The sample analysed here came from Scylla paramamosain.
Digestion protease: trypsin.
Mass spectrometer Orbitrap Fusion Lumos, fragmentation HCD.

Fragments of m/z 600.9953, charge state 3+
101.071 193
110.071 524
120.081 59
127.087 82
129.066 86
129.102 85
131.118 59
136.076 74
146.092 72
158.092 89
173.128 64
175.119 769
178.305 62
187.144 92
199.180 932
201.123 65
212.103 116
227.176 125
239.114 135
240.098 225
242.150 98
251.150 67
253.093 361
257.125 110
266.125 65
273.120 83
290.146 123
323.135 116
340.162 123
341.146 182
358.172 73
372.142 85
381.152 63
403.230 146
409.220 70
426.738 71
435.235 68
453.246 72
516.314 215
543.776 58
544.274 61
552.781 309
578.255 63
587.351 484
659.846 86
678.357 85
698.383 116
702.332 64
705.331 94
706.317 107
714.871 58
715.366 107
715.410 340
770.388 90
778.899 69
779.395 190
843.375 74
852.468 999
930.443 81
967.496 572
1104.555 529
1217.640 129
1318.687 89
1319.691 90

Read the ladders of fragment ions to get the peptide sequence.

The neutral mass of the precursor (m/z 600.9953, 3+) is 1799.964 Da.

Take water plus a proton (19.018) as the start and read the y series from the C-terminus:
y1 175.119: +156.101 = R
y2 290.146: +115.027 = D
y3 403.230: +113.084 = L/I
y4 516.314: +113.084 = L/I
y5 587.351: +71.037 = A
y6 715.410: +128.059 = Q
y7 852.468: +137.058 = H
y8 967.496: +115.028 = D
y9 1104.555: +137.059 = H
y10 1217.640: +113.085 = L/I
y11 1318.687: +101.047 = T
The whole peptide (MH+) lies 482.28 above the last y ion, matching residues not identified by this step

What the steps support is [482.28 Da]TLHDHQALLDR; they leave the rest open. L = Leu or Ile.

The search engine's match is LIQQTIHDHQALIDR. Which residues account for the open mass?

482.28 = LIQQ (calculated 482.285)
The whole peptide comes to 1799.964 Da, against 1799.964 measured.

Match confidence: near certain, 99%
Fragment assignments: 175.119 y1 | 290.146 y2 | 403.230 y3 | 516.314 y4 | 587.351 y5 | 715.410 y6 | 852.468 y7 | 426.738 y7 2+ | 967.496 y8 | 1104.555 y9 | 552.781 y9 2+ | 1217.640 y10 | 1318.687 y11 | 659.846 y11 2+ | 227.176 b2 | 158.092 y1-NH3 | 273.120 y2-NH3 | 698.383 y6-NH3 | 543.776 y9-H2O 2+ | 714.871 y12-H2O 2+ | 715.366 y12-NH3 2+ | 778.899 y13-H2O 2+ | 779.395 y13-NH3 2+ | 199.180 a2 | 242.150 int IQ | 251.150 int IH | 253.093 int HD | 257.125 int QQ | 266.125 int HQ | 340.162 int QQT-H2O | 358.172 int QQT | 381.152 int DHQ | 101.071 Q immonium | 110.071 H immonium | 544.274 y9-H2O 2+ M+1 | 1319.691 y11 M+1